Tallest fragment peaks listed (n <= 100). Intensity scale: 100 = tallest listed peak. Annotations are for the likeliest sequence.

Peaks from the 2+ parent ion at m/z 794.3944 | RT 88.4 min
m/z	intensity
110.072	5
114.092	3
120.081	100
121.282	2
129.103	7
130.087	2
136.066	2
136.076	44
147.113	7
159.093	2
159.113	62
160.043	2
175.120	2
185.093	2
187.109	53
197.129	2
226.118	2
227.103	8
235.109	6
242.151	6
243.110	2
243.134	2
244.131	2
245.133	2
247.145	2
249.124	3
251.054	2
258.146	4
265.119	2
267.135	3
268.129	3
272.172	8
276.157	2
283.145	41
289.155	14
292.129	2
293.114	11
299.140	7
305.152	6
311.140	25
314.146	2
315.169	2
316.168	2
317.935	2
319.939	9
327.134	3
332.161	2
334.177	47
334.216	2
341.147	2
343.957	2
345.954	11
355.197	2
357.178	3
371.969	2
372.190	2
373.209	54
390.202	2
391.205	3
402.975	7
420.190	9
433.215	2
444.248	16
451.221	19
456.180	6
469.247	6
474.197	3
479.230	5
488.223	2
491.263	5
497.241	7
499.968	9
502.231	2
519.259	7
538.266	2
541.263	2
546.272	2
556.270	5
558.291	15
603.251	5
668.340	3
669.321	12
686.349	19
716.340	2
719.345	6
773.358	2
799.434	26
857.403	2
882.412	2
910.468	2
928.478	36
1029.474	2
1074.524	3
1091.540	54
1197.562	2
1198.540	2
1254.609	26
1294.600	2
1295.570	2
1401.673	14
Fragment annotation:
* 147.113 = y1
* 276.157 = y2
* 373.209 = y3
* 444.248 = y4
* 558.291 = y5
* 686.349 = y6
* 799.434 = y7
* 928.478 = y8
* 1091.540 = y9
* 546.272 = y9(2+)
* 1254.609 = y10
* 1401.673 = y11
* 187.109 = b2
* 334.177 = b3
* 497.241 = b4
* 129.103 = y1-18
* 130.087 = y1-17
* 258.146 = y2-18
* 355.197 = y3-18
* 541.263 = y5-17
* 668.340 = y6-18
* 669.321 = y6-17
* 910.468 = y8-18
* 316.168 = b3-18
* 479.230 = b4-18
* 1197.562 = b10-18
* 1198.540 = b10-17
* 159.113 = a2
* 469.247 = a4
* 227.103 = int(PE)
* 242.151 = int(IQ)
* 243.110 = int(QN)
* 243.134 = int(EI)
* 247.145 = int(VF)
* 265.119 = int(YE-28)
* 283.145 = int(FY-28)
* 293.114 = int(YE)
* 299.140 = int(YY-28)
* 311.140 = int(FY)
* 314.146 = int(QNA)
* 327.134 = int(YY)
* 456.180 = int(YYE)
* 603.251 = int(FYYE)
* 120.081 = F immonium
* 136.076 = Y immonium
Sequence: SVFYYEIQNAPEK [99%]
Elemental formula: C74H106N16O23
Precursor mass error: +7.9 ppm
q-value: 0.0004
Taxon: Nematostella vectensis
Observed mass: 1586.774 Da
Peptide ends: one end was not made by the enzyme

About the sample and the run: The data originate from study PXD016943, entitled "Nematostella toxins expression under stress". The biological source of the sample is Nematostella vectensis. Sample details: material: whole polyps (3 females pooled); strain: North Carolina population; treatment: control (20 °C, normal conditions). Peptides were produced with trypsin as the protease. Which instrument and fragmentation? Q Exactive and HCD.